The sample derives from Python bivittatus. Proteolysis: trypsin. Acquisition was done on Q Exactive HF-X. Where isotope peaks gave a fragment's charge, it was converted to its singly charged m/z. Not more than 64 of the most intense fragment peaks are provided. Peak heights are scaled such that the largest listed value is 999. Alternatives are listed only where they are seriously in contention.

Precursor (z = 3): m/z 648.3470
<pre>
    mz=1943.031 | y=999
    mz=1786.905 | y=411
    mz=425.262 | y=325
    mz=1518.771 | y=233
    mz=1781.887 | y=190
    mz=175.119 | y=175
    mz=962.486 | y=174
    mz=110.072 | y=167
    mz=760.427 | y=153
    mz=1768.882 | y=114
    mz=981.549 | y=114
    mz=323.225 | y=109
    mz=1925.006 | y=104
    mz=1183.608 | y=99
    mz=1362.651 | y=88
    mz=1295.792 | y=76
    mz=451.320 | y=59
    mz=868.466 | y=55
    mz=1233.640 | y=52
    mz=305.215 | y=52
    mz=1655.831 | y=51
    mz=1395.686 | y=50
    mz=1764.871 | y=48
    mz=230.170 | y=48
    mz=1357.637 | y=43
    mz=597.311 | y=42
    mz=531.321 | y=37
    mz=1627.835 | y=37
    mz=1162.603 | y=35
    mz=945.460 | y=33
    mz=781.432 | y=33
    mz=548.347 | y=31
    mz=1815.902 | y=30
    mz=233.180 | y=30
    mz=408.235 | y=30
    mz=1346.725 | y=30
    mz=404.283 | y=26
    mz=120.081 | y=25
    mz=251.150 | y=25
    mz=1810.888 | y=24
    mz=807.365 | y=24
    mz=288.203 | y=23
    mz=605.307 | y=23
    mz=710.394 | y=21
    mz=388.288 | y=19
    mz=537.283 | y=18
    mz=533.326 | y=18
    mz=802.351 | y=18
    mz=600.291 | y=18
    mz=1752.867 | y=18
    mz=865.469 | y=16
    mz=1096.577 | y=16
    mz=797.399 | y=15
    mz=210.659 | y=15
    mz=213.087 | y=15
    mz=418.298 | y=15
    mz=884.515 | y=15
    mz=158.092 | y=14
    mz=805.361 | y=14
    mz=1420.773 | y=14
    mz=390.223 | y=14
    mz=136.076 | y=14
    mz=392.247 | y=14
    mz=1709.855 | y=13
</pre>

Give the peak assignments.
1943.031 (parent), 425.262 (y3), 1518.771 (b12), 175.119 (y1), 962.486 (b6), 110.072 (immonium H), 760.427 (b4), 981.549 (y9), 1183.608 (y11), 868.466 (y8), 1233.640 (b9), 305.215 (cleaved tag), 1655.831 (b13), 1395.686 (y13), 597.311 (y5), 531.321 (b2-NH3), 1627.835 (a13), 1162.603 (b8), 945.460 (b6-NH3), 781.432 (y7), 548.347 (b2), 408.235 (y3-NH3), 1346.725 (b10), 251.150 (internal-HL), 288.203 (y2), 710.394 (y6), 1096.577 (y10), 213.087 (internal-PD), 158.092 (y1-NH3), 392.247 (b1)

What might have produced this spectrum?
{"[TMTpro]-SRPDSDLSALGN[Deamidated]HLR": "99%"}

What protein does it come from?
Popeye domain-containing protein 2 isoform X2 (POPDC2, A0A9F2R448), residues 319 to 333.

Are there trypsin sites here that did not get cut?
No.

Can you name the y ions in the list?
y1, y2, y3, y5, y6, y7, y8, y9, y10, y11 and y13.

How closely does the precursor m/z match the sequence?
The m/z calculates to 648.3470, so the error is -0.1 ppm.